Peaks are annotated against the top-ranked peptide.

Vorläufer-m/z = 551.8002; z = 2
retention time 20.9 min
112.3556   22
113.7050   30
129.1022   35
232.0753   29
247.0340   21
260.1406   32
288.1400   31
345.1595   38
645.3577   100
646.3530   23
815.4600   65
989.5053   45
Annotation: 645.3577 y7, 815.4600 y9, 989.5053 y10, 345.1595 b3, 129.1022 y1-H2O, 260.1406 a2, 288.1400 b2, 232.0753 int. C(pam)G
Interpretation: IC(pam)GIGGGLDVK
Conf.: 40%
Next best: anything else 60%
Neutral mass: 1101.586 Da

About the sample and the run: Species: Eubacterium maltosivorans. Experimental condition: material: cells; medium: basal medium with 2.5 g/L peptone and 2.5 g/L yeast extract; treatment: betaine; dose: 20 mM; time: late exponential phase. Peptides were produced with trypsin as the protease. Precursors were fragmented using HCD; instrument: Orbitrap Exploris 480.